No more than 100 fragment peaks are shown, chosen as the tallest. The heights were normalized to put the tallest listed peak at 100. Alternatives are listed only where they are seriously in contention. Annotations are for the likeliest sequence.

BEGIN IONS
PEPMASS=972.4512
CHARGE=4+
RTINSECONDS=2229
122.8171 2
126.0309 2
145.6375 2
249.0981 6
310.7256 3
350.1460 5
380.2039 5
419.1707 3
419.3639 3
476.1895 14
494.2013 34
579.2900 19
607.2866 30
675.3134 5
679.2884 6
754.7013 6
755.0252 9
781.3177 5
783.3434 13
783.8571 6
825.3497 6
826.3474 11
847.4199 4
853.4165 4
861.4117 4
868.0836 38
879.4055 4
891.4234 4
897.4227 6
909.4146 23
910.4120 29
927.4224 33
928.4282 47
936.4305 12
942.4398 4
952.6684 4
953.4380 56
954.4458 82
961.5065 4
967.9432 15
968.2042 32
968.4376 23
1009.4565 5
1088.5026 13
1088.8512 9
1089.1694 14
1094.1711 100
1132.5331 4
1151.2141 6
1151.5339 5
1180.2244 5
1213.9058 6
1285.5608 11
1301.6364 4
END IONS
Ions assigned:
  380.20 y5(2+)
  675.31 y10(2+)
  783.34 y12(2+) +SE
  754.70 y18(3+)
  1301.64 y21(2+) +PQD
  868.08 y21(3+)
  1094.17 y28(3+)
  249.10 b2 +[Gln->pyro-Glu]-QH
  350.15 b3 +T
  494.20 b5 +SG
  607.29 b6 +L
  1285.56 b13
  419.17 b4-H2O
  476.19 b5-H2O
  579.29 a6
  967.94 p-H2O(4+)
  968.20 p-NH3(4+)
Possible identities:
- [Gln->pyro-Glu]-QHTSGLPSANGHDPQDRLLAQDSEHNHSDRNWQR 0.90
Modifications: cyclisation to pyroglutamate on the N-terminus
Formula: C160H240N58O57
Theoretical neutral mass: 3885.7664 Da
Error: +2.4 ppm
Cleavages seen: 9 of 33
Source protein: Voltage-dependent L-type calcium channel subunit beta-3 (CACNB3, P54284)
Position in protein: 442-475
Species: Homo sapiens
Precursor neutral mass: 3885.776 Da

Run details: Sample origin: Homo sapiens. The protease used was trypsin. Dissociation method: HCD.